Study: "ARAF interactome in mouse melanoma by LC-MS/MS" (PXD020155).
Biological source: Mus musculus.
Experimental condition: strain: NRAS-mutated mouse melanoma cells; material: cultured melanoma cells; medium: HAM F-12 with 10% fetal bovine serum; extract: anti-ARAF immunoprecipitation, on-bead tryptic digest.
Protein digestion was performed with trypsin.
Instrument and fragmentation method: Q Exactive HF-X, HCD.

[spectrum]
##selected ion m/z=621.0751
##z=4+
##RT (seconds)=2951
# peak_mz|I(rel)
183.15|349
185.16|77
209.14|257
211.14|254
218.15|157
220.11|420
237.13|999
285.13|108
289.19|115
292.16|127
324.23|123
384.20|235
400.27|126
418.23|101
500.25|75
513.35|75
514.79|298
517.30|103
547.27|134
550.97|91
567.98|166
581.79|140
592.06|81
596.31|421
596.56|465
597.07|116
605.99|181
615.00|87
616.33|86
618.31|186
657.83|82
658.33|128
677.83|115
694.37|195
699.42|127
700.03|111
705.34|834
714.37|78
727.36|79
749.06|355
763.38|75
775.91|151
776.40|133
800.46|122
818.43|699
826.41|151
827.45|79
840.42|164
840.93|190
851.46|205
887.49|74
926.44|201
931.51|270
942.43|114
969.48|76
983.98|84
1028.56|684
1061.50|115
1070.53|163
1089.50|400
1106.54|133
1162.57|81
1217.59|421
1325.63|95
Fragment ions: 218.15 = y2 +AK; 289.19 = y3 +A; 418.23 = y4 +E; 547.27 = y5 +E; 618.31 = y6 +A; 705.34 = y7 +S; 818.43 = y8 +L; 931.51 = y9 +L; 1028.56 = y10 +P; 514.79 = y10^2; 700.03 = y19^3; 749.06 = y20^3 +F; 596.31 = y21^4 +H; 237.13 = b2 +VH; 384.20 = b3 +F; 500.25 = b9^2; 1162.57 = b10 +Y; 581.79 = b10^2; 1325.63 = b11 +Y; 727.36 = b12^2 +K; 209.14 = a2; 183.15 = internal PL-CO; 211.14 = internal PL; 285.13 = internal HF; 292.16 = internal YK; 324.23 = internal PLL; 596.56 = y21^4 isotope
Candidate peptides:
1. VHFTAERSAYYKPLLSAEEAAK [0.99]
Formula: C113H173N29O34
Error: +0.5 ppm
Matched intensity: 59%
Order not fixed by the main ion series: T4-A9, A21-K22